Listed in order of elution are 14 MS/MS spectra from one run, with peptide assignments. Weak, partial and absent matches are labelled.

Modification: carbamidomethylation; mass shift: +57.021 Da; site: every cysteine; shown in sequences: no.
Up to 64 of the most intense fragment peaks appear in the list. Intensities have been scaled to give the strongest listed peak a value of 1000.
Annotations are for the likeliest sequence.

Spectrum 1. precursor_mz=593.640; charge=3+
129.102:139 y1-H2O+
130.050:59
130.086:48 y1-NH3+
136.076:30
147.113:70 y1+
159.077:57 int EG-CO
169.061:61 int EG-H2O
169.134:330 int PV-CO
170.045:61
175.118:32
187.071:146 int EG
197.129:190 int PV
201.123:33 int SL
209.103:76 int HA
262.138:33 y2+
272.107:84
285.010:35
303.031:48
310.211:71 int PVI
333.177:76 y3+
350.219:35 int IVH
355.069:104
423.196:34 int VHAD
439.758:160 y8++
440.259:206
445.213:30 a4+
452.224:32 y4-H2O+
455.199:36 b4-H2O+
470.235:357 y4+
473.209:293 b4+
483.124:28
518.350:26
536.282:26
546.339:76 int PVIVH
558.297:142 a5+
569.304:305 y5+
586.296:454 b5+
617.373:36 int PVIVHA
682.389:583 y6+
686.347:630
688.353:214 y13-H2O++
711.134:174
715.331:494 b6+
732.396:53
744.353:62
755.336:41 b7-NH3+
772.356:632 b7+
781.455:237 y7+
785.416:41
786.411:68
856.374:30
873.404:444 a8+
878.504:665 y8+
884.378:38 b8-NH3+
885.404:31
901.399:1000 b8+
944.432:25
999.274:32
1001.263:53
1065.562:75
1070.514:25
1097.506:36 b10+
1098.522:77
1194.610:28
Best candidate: RDNSLEGEPVIVHADK
Estimated confidence: almost certain, 99%
Runners-up: nothing close
Calculated mass: 1777.8959 Da | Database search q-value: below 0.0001 | Protein: Inositol polyphosphate-related phosphatase domain-containing protein (SMACR_02726, A0A8S8ZZU0) | Protein's organism: Sordaria macrospora

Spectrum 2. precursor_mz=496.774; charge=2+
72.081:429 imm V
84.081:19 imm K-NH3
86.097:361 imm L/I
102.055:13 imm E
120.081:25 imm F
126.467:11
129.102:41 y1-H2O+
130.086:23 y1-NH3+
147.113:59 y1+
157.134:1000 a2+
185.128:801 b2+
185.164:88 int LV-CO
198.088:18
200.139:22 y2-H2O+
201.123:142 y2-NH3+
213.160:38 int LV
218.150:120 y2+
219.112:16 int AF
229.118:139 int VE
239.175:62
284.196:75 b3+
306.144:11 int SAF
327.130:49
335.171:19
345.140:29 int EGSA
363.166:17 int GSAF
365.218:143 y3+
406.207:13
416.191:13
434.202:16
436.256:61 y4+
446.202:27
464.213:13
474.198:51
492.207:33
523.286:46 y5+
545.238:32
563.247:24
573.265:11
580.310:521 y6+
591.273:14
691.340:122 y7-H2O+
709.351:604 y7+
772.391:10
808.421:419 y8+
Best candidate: ALVEGSAFAK
Estimated confidence: almost certain, 99%
Runners-up: nothing close
Calculated mass: 991.5338 Da | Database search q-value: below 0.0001 | Protein: Glucoamylase (SMACR_06215, A0A8S8ZMJ2) | Protein's organism: Sordaria macrospora

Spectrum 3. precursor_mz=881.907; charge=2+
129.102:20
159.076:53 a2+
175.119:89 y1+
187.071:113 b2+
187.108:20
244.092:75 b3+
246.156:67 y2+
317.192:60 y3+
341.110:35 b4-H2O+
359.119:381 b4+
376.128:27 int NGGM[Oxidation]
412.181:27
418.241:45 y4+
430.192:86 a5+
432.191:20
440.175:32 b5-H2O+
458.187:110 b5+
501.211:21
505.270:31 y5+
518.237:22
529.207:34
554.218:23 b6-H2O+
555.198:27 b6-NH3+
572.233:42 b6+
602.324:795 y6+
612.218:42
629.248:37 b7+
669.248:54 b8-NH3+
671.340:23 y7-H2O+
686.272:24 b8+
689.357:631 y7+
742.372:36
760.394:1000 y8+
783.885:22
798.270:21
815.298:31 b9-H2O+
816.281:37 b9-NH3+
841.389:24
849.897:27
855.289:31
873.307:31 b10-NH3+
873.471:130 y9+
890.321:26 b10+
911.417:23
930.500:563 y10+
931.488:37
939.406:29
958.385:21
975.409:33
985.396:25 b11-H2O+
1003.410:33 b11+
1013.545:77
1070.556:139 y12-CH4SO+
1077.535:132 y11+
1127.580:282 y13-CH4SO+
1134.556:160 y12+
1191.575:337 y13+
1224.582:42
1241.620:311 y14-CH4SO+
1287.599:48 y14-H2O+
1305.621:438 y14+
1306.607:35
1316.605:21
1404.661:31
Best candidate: DAGDVNGGM[Oxidation]GIASPSTAAR
Estimated confidence: almost certain, 99%
Runners-up: nothing close
Calculated mass: 1761.7952 Da | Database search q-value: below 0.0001 | Protein: YTP1 protein (SMACR_05134, A0A8S8ZTW2) | Protein's organism: Sordaria macrospora

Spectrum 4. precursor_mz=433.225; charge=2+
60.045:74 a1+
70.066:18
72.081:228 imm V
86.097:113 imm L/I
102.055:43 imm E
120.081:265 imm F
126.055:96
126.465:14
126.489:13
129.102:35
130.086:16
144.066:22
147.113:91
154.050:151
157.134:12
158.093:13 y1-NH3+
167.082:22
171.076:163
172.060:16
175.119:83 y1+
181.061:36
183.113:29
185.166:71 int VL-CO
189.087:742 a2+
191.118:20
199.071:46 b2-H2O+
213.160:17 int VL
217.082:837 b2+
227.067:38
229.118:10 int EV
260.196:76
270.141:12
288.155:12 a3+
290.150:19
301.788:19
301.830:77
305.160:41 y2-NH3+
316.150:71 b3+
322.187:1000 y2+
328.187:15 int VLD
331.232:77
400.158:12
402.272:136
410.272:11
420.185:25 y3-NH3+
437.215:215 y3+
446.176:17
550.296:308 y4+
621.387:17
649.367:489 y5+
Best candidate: SEVLDFR
Estimated confidence: almost certain, 99%
Runners-up: nothing close
Calculated mass: 864.4341 Da | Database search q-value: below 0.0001 | Protein: Protein kinase domain-containing protein (SMACR_00538, A0A8S8ZXC2) | Protein's organism: Sordaria macrospora

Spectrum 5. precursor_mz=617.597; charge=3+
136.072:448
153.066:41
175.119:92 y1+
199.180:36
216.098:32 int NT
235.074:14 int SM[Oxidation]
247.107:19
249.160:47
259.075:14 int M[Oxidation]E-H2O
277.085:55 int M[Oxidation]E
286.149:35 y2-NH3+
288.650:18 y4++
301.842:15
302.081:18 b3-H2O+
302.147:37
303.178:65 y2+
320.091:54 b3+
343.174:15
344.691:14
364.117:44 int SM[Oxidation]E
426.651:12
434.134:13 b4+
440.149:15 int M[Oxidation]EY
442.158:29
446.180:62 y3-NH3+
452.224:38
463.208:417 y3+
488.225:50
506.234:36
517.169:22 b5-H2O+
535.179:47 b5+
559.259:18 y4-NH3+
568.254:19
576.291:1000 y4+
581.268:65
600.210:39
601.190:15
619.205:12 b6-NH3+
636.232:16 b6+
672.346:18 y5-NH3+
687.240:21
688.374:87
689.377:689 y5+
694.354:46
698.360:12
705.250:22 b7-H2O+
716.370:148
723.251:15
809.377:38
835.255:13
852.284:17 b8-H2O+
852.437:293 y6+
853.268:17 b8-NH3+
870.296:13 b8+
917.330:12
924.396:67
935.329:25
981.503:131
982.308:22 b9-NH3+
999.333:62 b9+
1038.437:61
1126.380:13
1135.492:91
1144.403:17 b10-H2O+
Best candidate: DGM[Oxidation]NTTSM[Oxidation]EYIICQR
Estimated confidence: almost certain, 99%
Runners-up: nothing close
Calculated mass: 1849.7645 Da | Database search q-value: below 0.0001 | Protein: Trehalose-6-phosphate phosphatase (SMACR_07606, A0A8S9A197) | Protein's organism: Sordaria macrospora

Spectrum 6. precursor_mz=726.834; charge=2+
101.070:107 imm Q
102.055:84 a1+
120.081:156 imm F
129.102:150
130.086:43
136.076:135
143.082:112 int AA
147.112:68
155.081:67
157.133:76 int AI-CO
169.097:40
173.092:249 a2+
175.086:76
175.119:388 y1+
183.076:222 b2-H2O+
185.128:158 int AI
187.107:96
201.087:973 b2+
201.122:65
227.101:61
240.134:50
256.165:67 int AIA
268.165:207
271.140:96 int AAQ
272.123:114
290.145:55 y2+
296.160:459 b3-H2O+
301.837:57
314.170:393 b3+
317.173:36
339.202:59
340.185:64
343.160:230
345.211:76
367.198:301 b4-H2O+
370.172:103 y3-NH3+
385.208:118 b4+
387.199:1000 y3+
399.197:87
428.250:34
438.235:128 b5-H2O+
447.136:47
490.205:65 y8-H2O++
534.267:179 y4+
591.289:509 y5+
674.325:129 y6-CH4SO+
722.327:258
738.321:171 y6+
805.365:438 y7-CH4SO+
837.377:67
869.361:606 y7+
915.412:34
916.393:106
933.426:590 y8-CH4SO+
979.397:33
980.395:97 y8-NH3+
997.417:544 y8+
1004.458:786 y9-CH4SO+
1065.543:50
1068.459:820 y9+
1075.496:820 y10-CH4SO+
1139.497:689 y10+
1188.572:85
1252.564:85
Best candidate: EAIAAQMM[Oxidation]GFPDR
Estimated confidence: about even, 55%
Runners-up: EAIAAQM[Oxidation]MGFPDR - about even, 45%
These differ only in where the modification sits.
Protein: Cyanate hydratase (cyn1, A0A8S9A359) | Protein's organism: Sordaria macrospora

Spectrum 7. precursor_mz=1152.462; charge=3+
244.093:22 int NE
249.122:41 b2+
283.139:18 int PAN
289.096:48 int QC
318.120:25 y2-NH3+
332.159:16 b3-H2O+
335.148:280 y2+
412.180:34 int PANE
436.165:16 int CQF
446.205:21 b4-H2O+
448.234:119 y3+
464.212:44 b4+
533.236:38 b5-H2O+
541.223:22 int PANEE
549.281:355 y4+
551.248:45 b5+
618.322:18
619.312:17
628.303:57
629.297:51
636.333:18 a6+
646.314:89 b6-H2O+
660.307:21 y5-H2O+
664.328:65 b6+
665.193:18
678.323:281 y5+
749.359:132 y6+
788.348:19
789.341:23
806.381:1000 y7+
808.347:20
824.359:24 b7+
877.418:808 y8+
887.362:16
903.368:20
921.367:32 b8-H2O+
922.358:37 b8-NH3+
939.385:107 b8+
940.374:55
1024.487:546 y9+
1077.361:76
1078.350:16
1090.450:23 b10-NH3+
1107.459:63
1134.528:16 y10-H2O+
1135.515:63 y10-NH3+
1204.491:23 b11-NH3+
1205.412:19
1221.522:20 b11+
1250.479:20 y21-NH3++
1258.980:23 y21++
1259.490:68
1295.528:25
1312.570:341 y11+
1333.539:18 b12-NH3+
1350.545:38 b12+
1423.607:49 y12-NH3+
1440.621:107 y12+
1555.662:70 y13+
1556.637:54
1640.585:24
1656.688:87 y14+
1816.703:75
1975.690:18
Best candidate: FTTNSICDPANEECCTDQCQFAGAETICR
Estimated confidence: almost certain, 99%
Runners-up: nothing close
Calculated mass: 3454.3629 Da | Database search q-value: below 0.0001 | Protein: Disintegrin and metalloproteinase domain-containing protein B (SMACR_04208, A0A8S8ZED5) | Protein's organism: Sordaria macrospora

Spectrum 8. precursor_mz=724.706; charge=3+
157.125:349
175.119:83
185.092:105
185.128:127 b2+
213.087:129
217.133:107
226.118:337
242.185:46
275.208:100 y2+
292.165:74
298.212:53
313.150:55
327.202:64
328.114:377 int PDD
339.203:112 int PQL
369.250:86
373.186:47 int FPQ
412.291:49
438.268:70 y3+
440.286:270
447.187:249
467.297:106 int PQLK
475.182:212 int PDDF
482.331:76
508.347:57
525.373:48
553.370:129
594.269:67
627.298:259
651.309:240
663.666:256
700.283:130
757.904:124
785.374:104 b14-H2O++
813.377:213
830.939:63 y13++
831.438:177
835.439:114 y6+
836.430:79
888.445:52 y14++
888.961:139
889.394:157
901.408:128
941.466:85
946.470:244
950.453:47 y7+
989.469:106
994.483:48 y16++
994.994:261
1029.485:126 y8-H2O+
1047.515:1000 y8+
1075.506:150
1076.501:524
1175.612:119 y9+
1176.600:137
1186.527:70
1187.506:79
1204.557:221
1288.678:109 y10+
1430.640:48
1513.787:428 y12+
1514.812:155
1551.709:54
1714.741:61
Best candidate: AIPDDFPQLKPDSYFYKK
Estimated confidence: almost certain, 99%
Runners-up: nothing close
Calculated mass: 2171.0939 Da | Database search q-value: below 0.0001 | Protein: Uncharacterized protein (SMACR_02575, A0A8S8ZX49) | Protein's organism: Sordaria macrospora

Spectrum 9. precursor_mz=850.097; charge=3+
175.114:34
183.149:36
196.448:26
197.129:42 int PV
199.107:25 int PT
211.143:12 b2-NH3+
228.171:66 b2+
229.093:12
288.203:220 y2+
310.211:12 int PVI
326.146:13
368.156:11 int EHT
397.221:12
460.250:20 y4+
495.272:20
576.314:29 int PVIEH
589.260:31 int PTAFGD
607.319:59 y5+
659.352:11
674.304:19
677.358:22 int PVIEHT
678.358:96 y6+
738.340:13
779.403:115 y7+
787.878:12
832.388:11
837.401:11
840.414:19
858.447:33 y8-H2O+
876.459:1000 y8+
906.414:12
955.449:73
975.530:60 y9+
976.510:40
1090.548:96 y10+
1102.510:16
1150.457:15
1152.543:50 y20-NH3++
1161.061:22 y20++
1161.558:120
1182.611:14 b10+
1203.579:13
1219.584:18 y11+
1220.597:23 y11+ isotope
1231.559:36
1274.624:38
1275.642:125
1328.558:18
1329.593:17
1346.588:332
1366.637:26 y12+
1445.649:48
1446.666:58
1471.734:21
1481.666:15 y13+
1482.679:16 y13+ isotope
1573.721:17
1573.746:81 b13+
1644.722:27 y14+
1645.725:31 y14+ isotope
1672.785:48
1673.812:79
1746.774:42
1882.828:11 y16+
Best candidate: VKPVIEHTYDFEDVPTAFGDLR
Estimated confidence: almost certain, 99%
Runners-up: nothing close
Calculated mass: 2547.2646 Da | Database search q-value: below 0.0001 | Protein: Enoyl reductase (ER) domain-containing protein (SMACR_05628, A0A8S8ZIR0) | Protein's organism: Sordaria macrospora

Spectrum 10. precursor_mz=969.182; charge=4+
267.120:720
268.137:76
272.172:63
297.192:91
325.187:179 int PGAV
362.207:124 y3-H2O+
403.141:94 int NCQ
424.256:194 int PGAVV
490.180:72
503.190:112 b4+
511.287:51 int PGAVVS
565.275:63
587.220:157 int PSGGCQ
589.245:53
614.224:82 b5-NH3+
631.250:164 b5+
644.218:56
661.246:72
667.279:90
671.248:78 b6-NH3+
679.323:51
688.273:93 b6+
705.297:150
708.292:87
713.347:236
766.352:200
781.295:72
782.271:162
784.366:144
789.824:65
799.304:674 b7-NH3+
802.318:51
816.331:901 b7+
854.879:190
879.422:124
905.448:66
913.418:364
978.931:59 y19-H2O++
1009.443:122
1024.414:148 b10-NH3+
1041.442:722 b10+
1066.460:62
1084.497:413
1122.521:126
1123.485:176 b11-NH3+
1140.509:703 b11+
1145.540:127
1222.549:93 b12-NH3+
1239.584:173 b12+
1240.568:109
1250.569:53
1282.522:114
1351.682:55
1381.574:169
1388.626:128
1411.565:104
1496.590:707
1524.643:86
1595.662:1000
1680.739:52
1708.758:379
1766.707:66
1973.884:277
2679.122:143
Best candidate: LDNCQGQPGAVVSSDAEGNPSGGCQGWSNGGHVDVIFT
Estimated confidence: about even, 60%
Runners-up: anything else - about even, 40%

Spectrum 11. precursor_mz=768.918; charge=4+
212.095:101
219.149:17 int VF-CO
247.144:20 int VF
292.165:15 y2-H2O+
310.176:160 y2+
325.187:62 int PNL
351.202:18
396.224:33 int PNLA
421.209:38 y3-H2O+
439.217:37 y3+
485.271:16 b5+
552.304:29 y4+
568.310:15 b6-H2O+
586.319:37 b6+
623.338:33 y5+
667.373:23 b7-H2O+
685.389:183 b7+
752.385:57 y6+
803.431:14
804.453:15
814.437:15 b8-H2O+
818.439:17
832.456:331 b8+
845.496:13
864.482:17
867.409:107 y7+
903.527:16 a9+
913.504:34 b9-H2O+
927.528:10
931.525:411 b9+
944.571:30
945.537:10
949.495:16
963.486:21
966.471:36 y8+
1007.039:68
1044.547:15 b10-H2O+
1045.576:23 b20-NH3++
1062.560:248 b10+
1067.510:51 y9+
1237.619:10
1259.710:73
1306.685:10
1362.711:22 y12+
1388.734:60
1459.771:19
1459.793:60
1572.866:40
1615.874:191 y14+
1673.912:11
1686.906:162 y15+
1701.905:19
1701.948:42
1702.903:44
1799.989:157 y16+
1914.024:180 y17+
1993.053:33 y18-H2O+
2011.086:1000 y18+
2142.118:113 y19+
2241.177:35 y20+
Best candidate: KAGIDTVFVMPNLAPRPVVTVDEALEYK
Estimated confidence: almost certain, 99%
Runners-up: nothing close
Calculated mass: 3071.6365 Da | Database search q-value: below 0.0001 | Protein: dihydroorotase (SMACR_05564, A0A8S8ZXF4) | Protein's organism: Sordaria macrospora

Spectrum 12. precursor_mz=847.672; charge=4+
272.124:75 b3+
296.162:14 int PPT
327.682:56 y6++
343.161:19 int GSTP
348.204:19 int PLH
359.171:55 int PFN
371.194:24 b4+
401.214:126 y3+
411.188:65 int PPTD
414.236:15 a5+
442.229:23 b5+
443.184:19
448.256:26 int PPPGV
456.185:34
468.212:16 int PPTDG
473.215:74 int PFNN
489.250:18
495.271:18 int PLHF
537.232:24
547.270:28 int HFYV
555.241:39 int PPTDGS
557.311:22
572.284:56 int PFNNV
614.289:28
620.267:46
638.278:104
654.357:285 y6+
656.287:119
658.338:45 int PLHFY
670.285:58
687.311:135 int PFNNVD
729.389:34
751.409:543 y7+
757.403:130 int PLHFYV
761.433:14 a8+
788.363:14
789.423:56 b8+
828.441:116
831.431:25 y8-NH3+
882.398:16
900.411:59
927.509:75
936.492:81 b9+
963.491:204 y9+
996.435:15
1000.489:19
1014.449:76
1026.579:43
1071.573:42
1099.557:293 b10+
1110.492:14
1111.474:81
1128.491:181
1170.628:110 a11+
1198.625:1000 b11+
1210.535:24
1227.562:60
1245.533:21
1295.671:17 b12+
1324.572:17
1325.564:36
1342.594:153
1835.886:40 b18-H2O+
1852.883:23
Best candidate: GDVVAPLHFYVPPTDGSTPFNNVDPPPGVPER
Estimated confidence: highly likely, 90%
Runners-up: nothing close
Calculated mass: 3386.6572 Da | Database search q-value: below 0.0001 | Protein: 7alpha-cephem-methoxylase P8 chain (SMACR_02342, A0A8S8ZXA4) | Protein's organism: Sordaria macrospora

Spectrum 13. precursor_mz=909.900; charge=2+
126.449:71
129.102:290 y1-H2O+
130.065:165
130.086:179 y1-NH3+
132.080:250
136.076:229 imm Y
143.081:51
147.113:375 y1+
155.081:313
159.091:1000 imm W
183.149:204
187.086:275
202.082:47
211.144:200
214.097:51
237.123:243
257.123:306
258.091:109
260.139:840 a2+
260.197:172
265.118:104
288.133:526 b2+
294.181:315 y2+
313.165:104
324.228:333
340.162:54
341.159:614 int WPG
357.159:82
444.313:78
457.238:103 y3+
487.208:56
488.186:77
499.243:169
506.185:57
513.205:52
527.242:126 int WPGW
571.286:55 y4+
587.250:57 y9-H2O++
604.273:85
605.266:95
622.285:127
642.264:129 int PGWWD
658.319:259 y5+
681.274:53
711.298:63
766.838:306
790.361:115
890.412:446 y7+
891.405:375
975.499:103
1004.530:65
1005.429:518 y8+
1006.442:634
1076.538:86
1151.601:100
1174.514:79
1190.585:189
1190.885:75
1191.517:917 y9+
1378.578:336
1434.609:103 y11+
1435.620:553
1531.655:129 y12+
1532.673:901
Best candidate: TWPGWWDTMSNYFK
Estimated confidence: almost certain, 99%
Runners-up: nothing close
Calculated mass: 1817.7872 Da | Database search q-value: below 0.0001 | Protein: Pentafunctional AROM polypeptide (SMACR_02366, A0A8S8ZL03) | Protein's organism: Sordaria macrospora

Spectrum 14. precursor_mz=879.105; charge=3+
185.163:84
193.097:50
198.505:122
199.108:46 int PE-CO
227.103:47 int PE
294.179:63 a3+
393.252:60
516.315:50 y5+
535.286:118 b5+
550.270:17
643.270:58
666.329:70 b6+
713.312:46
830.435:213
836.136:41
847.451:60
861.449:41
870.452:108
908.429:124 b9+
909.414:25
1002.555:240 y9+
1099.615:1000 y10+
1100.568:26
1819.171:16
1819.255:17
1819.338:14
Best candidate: [Gln->pyro-Glu]-QPIVNMGQGFFGYNPPEFILNAAK
Estimated confidence: highly likely, 90%
Runners-up: nothing close
Calculated mass: 2634.2941 Da | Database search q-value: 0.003 | Protein: Aminotransferase class I/classII large domain-containing protein (SMACR_04085, A0A8S8ZGY7) | Protein's organism: Sordaria macrospora

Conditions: Sample: Sordaria macrospora. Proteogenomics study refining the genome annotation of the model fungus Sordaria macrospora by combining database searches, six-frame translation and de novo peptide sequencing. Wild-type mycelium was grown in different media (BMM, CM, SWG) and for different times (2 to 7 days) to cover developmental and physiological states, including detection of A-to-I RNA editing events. Sample details: strain: R19027 (wild type); genotype: wild type; genome: PRJNA391581; material: mycelium; time: 7 days; medium: BMM liquid medium; method: trypsin digestion, pH 8. Protease: trypsin.